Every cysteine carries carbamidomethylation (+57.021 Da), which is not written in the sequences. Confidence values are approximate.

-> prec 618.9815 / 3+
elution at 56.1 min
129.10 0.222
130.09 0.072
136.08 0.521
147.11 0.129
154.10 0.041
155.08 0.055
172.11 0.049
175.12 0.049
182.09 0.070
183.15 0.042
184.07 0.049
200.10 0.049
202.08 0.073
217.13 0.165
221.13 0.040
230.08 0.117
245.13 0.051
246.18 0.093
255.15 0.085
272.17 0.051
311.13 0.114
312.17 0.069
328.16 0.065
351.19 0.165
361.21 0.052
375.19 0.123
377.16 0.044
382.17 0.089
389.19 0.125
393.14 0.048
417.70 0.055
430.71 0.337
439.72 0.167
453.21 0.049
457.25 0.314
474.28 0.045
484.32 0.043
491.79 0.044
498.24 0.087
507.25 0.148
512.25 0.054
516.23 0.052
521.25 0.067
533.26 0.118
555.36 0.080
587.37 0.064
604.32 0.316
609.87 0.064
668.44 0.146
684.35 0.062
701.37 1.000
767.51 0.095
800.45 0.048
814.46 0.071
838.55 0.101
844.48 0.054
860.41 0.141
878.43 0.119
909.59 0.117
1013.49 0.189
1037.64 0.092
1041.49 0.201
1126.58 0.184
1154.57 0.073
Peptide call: [Gln->pyro-Glu]-QQHRPFTYLPFGAGPR 0.99
PTMs: cyclisation to pyroglutamate on the N-terminus
Elemental formula: C87H123N25O21
Calculated mass: 1853.9325 Da
Precursor mass error: -5.3 ppm
Share of listed intensity explained: 63%
Cleavages seen: 10 of 15
Protein: Thromboxane-A synthase (TBXAS1, P24557)
Taxon: Homo sapiens
Observed mass: 1853.923 Da
Labelled peaks: 175.12 y1; 272.17 y2; 457.25 y5; 604.32 y6; 701.37 y7; 351.19 y7++; 814.46 y8; 377.16 b3; 533.26 b4; 389.19 b6++; 878.43 b7; 439.72 b7++; 1041.49 b8; 521.25 b8++; 1154.57 b9; 255.15 y2-NH3; 312.17 y3-NH3; 684.35 y7-NH3; 516.23 b4-NH3; 860.41 b7-H2O; 430.71 b7-H2O++; 512.25 b8-H2O++; 1013.49 a8; 1126.58 a9; 155.08 int(GP); 217.13 int(PF-CO); 245.13 int(PF); 136.08 Imm-Y

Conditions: This sample is of Homo sapiens origin. Sample details: clinical group: rheumatoid arthritis; material: CD8+ T cells; treatment: tocilizumab; time: 4 months; method: LC-MS/MS Q Exactive. Enzyme used for proteolysis: trypsin. The peptide ions were fragmented by HCD.